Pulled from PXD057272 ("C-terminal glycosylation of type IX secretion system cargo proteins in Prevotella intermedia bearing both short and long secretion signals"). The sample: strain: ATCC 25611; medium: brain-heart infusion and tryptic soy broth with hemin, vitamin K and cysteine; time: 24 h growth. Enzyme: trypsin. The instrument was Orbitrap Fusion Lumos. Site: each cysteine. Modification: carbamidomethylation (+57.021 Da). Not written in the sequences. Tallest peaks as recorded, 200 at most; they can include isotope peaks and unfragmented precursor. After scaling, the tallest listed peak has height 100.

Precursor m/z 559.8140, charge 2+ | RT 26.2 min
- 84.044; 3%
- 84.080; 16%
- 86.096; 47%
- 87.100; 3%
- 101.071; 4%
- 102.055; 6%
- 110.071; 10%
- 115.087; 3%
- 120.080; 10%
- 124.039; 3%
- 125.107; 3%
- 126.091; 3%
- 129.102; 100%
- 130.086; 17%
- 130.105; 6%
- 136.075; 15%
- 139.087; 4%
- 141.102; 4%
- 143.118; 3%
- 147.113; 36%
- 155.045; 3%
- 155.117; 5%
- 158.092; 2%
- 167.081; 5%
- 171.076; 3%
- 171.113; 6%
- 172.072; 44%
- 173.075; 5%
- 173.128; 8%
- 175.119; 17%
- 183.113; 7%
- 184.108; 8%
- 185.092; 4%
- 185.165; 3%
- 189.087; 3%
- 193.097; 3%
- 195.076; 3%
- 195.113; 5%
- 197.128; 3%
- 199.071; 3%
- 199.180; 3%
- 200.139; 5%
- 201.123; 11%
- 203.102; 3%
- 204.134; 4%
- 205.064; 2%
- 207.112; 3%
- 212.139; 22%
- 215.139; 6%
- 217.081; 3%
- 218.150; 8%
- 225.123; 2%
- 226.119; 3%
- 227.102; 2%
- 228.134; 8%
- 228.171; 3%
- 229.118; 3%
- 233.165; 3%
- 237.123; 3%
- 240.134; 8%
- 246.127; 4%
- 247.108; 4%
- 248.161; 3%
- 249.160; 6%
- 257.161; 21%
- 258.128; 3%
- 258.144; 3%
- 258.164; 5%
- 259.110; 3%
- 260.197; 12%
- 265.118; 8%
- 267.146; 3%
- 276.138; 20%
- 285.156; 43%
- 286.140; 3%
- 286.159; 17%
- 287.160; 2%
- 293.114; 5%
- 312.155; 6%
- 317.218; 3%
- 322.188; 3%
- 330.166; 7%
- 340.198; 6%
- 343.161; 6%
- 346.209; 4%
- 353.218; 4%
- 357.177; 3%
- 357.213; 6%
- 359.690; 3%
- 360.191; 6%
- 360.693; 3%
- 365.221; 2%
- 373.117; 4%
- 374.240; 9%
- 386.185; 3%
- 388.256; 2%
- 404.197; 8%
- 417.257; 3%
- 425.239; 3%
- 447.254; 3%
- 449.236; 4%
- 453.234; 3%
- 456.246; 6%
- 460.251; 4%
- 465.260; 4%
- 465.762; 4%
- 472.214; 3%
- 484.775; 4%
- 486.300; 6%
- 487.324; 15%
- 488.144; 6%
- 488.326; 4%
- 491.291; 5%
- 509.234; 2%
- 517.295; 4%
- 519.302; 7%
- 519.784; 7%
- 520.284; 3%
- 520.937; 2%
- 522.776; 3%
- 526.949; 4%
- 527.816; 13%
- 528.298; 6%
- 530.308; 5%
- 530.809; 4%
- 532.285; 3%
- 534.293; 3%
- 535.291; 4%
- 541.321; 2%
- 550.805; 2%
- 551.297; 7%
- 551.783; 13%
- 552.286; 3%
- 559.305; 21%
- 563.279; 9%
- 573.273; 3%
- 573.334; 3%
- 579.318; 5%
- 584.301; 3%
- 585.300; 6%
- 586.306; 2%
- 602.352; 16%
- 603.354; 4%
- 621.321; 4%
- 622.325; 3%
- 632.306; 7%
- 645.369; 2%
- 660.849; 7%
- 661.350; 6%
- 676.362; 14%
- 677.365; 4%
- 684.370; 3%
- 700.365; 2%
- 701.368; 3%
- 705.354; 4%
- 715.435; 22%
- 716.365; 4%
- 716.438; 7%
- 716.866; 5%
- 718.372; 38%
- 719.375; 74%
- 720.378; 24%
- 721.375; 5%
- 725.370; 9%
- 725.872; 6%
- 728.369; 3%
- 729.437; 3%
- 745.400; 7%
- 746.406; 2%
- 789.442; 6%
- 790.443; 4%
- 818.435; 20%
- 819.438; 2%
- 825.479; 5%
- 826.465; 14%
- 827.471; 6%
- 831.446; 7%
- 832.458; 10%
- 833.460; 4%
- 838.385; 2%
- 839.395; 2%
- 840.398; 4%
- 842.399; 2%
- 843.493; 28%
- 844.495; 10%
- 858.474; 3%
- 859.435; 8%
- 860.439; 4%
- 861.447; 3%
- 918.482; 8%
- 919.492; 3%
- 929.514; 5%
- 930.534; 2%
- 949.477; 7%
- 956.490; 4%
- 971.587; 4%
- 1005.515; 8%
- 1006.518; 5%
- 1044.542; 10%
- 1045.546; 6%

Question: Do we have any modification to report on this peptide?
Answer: Yes, modified as follows: oxidation on M1.

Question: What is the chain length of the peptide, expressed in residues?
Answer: Residue count: 9.

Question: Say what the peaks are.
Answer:
84.044	imm Q-17
84.080	imm K-17
86.096	imm L/I
87.100	imm L/I M+1
101.071	imm Q
129.102	y1-18
130.086	y1-17
130.105	y1-18 M+1
147.113	y1
212.139	b2-64
258.128	b2-18
259.110	b2-17
260.197	y2
276.138	b2
340.198	b3-64
343.161	int(DIN)
357.177	int(QID)
357.213	y3-17
374.240	y3
386.185	b3-18
404.197	b3
456.246	int(IDIN)
486.300	y8^2
487.324	y4
488.326	y4 M+1
527.816	precursor-64^2
550.805	precursor-18^2
551.297	precursor-17^2
602.352	y5
603.354	y5 M+1
632.306	b5
715.435	y6
716.438	y6 M+1
728.369	b6-17
825.479	y7-18
826.465	y7-17
827.471	y7-17 M+1
843.493	y7
844.495	y7 M+1
859.435	b7
860.439	b7 M+1
861.447	b7 M+2
971.587	y8

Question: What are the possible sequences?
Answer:
1) M(+15.99)KQIDINIK - confident, 99%
Likely also present: VKEYIDAELRQNAK/3 at m/z 559.64, with y2 218.150, b2 228.171, y4 460.251, y6 729.437, y7 858.474, y8 929.514, y9 1044.542